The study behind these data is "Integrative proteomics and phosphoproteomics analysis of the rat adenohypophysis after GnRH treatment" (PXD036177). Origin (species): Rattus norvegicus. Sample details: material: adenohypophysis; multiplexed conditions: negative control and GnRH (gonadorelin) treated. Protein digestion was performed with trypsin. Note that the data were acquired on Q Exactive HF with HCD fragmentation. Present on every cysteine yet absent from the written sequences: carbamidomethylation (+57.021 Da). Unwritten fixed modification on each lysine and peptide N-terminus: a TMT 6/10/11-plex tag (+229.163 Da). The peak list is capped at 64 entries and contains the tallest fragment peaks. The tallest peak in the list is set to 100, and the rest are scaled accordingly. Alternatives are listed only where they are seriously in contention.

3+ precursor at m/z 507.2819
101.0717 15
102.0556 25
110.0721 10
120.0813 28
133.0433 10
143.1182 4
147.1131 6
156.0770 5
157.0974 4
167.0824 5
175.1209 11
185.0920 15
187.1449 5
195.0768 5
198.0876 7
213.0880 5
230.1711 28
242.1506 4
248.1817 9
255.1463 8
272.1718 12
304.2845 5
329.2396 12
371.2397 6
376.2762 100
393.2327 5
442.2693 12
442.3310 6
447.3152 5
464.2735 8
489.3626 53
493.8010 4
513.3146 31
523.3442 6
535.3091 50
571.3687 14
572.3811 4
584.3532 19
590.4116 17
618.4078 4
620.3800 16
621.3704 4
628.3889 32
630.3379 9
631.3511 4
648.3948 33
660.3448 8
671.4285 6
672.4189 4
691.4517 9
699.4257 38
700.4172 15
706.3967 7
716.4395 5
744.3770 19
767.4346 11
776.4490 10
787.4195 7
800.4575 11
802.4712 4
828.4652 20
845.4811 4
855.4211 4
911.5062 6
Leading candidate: FSAIQCAAAVPR
Reliability: very high, 99%
Chemical formula: C64[13C]4H111N18[15N]O18S; Mass error: +3.9 ppm; Matched intensity: 36%; Bond coverage: 10 of 11; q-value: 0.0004; Protein: DNA polymerase delta subunit 3 (Pold3, A0A8I6G366); Location: 227-238; Protein's organism: Rattus norvegicus
Marked peaks: Q immonium 101.0717; F immonium 120.0813; C(cam) immonium 133.0433; y1 175.1209; whole tag 230.1711; int. AAV 242.1506; y2-NH3 255.1463; y2 272.1718; y3 371.2397; y4 442.2693; b2 464.2735; y5 513.3146; b3 535.3091; y6 584.3532; b4 648.3948; y7 744.3770; b5 776.4490; y8-NH3 855.4211
Probably mixed in: VLEGAETTLK, 3+, precursor 506.98. Ions: y1 376.2762; y2 489.3626; b3 571.3687; y3 590.4116; b4 628.3889; y4 691.4517; b5 699.4257; b6 828.4652